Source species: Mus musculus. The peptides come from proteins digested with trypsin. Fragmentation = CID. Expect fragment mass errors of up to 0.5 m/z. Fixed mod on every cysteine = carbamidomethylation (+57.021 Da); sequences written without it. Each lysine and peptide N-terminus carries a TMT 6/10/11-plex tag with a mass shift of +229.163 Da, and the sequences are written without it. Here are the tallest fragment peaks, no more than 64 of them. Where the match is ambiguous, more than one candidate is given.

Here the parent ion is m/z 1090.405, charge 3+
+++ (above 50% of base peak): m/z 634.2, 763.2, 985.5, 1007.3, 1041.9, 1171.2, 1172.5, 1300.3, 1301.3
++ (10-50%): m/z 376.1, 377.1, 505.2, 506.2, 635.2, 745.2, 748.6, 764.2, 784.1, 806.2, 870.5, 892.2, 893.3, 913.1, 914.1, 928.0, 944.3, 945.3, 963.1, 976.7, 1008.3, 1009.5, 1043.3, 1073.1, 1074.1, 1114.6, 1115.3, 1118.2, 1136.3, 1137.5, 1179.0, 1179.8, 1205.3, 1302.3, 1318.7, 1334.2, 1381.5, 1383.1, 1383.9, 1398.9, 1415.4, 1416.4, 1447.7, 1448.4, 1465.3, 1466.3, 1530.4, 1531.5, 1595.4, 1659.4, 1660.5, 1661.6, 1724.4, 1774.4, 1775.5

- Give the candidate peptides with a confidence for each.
  EES(ph)EEEEEDDEDDDEEDEEEEK [firm, 99%]

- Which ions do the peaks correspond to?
  376.1: y1
377.1: y1 isotope
505.2: y2
506.2: y2 isotope
634.2: y3
635.2: y3 isotope
745.2: y4-H2O
763.2: y4
764.2: y4 isotope
784.1: b4
806.2: y11^2
870.5: y12^2
892.2: y5
893.3: y5 isotope
913.1: b5
914.1: b5 isotope
928.0: y13^2
944.3: b6-H3PO4
945.3: b13^2
976.7: y14-NH3^2 or y14-H2O^2
985.5: y14^2
1007.3: y6
1008.3: y6 isotope
1114.6: y16^2
1118.2: y7-H2O
1136.3: y7
1137.5: y7 isotope
1171.2: b7
1179.0: y17^2
1205.3: b18-H3PO4^2
1300.3: b8
1318.7: b19^2
1415.4: b9
1416.4: b9 isotope
1447.7: b21^2
1530.4: b10
1531.5: b10 isotope
1659.4: b11
1660.5: b11 isotope
1774.4: b12
1775.5: b12 isotope